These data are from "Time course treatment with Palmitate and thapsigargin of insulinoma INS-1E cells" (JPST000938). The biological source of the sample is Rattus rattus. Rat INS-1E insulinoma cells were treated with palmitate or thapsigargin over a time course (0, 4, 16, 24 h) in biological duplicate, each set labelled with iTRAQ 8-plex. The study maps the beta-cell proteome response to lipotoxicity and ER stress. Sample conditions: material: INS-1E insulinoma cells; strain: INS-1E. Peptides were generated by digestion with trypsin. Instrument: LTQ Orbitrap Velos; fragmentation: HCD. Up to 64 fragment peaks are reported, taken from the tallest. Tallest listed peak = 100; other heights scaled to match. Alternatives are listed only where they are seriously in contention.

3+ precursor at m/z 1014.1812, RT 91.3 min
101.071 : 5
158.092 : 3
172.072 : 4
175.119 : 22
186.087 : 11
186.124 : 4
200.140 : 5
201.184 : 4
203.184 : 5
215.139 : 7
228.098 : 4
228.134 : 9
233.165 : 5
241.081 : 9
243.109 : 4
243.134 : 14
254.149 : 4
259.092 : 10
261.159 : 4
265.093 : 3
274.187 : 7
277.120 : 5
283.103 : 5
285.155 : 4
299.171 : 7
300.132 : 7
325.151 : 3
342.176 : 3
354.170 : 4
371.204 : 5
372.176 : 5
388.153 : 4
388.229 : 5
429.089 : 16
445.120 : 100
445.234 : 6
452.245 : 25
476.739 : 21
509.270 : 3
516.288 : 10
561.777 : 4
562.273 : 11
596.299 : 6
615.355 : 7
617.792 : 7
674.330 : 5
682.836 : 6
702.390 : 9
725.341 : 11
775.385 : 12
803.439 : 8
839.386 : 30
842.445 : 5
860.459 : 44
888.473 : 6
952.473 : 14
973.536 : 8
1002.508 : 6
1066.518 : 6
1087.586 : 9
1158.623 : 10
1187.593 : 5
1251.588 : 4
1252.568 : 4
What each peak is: immonium Q (101.071); y1-NH3 (158.092); int(NG) (172.072); y1 (175.119); int(GQ) (186.087); int(NL-CO) (200.140); int(LE-CO) (215.139); int(NL) (228.134); int(FL-CO) (233.165); int(EE-H2O) (241.081); int(QN) (243.109); int(LE) (243.134); int(EE) (259.092); int(FL) (261.159); y2 (274.187); int(EF) (277.120); int(LNG) (285.155); int(GQL) (299.171); int(NGQ) (300.132); int(NLN) (342.176); int(LEE-H2O) (354.170); y3-NH3 (371.204); int(LEE) (372.176); y3 (388.229); b1 (452.245); b2 (509.270); y4 (516.288); b3 (596.299); y5 (615.355); y6 (702.390); b4 (725.341); b5-CH4SO (775.385); y7 (803.439); b5 (839.386); y8-H2O (842.445); y8 (860.459); b6-CH4SO (888.473); b6 (952.473); y9 (973.536); b7-CH4SO (1002.508); b7 (1066.518); y10 (1087.586); y11 (1158.623); b9-CH4SO (1187.593); b9 (1251.588)
Peptide: (itraq8)-M(ox)GSENLNGQLEEFLANIGTSVQNVR
Conf.: near certain
Alternatives: n/a
Modifications: an iTRAQ 8-plex tag on the N-terminus and oxidation on M1
Formula: C121[13C]7H210N37[15N]O45S
Theoretical neutral mass: 3039.5238 Da
Bonds covered: 19 of 24
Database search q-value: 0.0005
From protein: Adaptor protein, phosphotyrosine interacting with PH domain and leucine zipper 1 (Appl1, A0ABK0M7T7)
Observed mass: 3039.522 Da